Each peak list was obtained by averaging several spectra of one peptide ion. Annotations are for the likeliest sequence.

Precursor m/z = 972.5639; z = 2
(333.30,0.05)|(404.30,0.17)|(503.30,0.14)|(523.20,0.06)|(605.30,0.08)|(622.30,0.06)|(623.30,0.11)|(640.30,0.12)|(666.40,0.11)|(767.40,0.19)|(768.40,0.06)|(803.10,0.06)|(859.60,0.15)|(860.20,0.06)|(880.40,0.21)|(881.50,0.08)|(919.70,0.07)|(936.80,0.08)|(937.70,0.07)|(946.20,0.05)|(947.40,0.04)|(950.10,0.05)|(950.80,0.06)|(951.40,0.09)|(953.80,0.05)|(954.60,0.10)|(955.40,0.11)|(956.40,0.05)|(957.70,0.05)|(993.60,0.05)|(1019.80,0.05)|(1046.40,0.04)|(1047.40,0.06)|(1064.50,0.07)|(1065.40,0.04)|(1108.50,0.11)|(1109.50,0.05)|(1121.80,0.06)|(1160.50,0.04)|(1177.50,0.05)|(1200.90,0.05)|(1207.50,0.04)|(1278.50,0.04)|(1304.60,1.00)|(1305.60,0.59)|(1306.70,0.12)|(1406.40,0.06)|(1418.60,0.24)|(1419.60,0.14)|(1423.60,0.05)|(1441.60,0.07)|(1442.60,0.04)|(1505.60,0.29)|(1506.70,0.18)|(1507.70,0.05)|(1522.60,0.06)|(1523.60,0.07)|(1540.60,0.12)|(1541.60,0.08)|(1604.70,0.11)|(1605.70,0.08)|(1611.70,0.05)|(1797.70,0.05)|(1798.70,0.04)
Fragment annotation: 333.30 y2, 404.30 y3, 503.30 y4, 622.30 b6-H2O, 623.30 b6-NH3, 640.30 b6, 666.40 y5, 767.40 y6, 768.40 y6 M+1, 803.10 y14^2, 859.60 y15^2, 880.40 y7, 881.50 y7 M+1, 951.40 b9, 993.60 y8, 1046.40 b10-H2O, 1047.40 b10-NH3, 1064.50 b10, 1065.40 b10 M+1, 1108.50 y9, 1109.50 y9 M+1, 1160.50 b11-NH3, 1177.50 b11, 1207.50 y10, 1278.50 b12, 1304.60 y11, 1305.60 y11 M+1, 1418.60 y12, 1419.60 y12 M+1, 1423.60 b13-H2O, 1441.60 b13, 1442.60 b13 M+1, 1505.60 y13, 1506.70 y13 M+1, 1540.60 b14, 1541.60 b14 M+1, 1604.70 y14, 1605.70 y14 M+1, 1611.70 b15
Proposed peptide: LLIVSNPVDILTYVAWK
Assignment confidence: moderate
Alternatives: IIIVSNPVDILTYVAWK (very low)

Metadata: The sample material stems from Rattus norvegicus. Fragmentation method: CID. MS2 resolution: low (0.5 m/z tolerance).